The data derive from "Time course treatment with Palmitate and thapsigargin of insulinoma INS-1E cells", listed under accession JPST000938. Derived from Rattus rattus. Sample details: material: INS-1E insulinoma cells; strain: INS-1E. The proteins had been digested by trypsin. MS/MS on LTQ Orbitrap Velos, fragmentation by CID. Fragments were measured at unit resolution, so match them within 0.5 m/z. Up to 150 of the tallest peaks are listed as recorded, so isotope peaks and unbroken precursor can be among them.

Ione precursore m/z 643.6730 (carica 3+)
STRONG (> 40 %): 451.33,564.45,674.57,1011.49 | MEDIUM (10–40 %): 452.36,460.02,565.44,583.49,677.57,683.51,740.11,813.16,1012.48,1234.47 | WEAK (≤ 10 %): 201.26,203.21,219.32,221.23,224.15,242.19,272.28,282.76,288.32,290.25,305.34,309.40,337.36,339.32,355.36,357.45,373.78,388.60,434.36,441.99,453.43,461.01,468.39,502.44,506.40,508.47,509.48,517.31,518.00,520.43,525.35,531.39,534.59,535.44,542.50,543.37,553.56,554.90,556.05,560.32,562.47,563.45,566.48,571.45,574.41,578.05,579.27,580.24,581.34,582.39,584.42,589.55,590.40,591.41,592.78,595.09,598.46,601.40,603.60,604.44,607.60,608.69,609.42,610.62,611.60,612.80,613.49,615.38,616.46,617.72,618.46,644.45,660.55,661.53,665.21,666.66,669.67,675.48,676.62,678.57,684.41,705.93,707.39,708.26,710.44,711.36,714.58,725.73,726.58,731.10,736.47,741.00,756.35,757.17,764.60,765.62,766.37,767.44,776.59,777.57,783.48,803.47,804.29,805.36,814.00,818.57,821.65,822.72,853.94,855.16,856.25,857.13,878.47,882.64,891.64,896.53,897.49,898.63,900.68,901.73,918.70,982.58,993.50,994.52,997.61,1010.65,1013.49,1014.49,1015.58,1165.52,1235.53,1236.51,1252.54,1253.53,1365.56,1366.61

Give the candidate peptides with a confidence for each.
(itraq8)-M(ox)EEGEDPGSLIK(itraq8) - secure

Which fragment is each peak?
- y2^2, 282.76
- y3^2, 339.32
- y1, 451.33
- y6^2, 460.02
- b6^2, 506.40
- y7^2, 517.31
- b7^2, 554.90
- y2, 564.45
- y2 iso1, 565.44
- b8-H2O^2, 574.41
- b2, 581.34
- b8^2, 583.49
- y3-NH3, 660.55
- y3-NH3 iso1, 661.53
- b10-H2O^2, 674.57
- y3, 677.57
- y3 iso1, 678.57
- b10^2, 683.51
- b3, 710.44
- b3 iso1, 711.36
- b11^2, 740.11
- y4, 764.60
- y4 iso1, 765.62
- y5, 821.65
- y5 iso1, 822.72
- b5, 896.53
- b5 iso1, 897.49
- y6-H2O, 900.68
- y6-H2O iso1, 901.73
- y6, 918.70
- b6-H2O, 993.50
- b6-H2O iso1, 994.52
- b6, 1011.49
- b6 iso1, 1012.48
- b9, 1252.54
- b9 iso1, 1253.53

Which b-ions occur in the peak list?
b2, b3, b5, b6, b7, b8, b9, b10 and b11.

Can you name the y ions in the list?
y1, y2, y3, y4, y5, y6 and y7.